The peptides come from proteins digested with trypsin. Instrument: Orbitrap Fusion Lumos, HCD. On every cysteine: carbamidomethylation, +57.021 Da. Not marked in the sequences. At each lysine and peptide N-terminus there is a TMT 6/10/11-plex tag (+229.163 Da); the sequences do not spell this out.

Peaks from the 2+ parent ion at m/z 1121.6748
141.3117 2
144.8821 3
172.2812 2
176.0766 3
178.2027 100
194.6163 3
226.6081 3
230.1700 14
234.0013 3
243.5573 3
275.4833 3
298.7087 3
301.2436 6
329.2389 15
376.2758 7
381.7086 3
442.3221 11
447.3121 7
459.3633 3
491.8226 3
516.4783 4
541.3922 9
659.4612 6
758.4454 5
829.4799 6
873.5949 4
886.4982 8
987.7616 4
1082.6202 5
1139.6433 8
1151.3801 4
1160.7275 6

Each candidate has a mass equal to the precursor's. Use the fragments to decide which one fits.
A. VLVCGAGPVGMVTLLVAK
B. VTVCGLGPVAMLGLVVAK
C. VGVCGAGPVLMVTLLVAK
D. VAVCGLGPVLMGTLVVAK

Candidate A.

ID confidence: 99%
Assignments: 230.1700 = intact tag; 301.2436 = a1; 329.2389 = b1; 376.2758 = y1; 442.3221 = b2; 447.3121 = y2; 541.3922 = b3; 659.4612 = y4; 758.4454 = b5; 829.4799 = b6; 873.5949 = y6; 886.4982 = b7; 1082.6202 = b9; 1139.6433 = b10; 1160.7275 = y9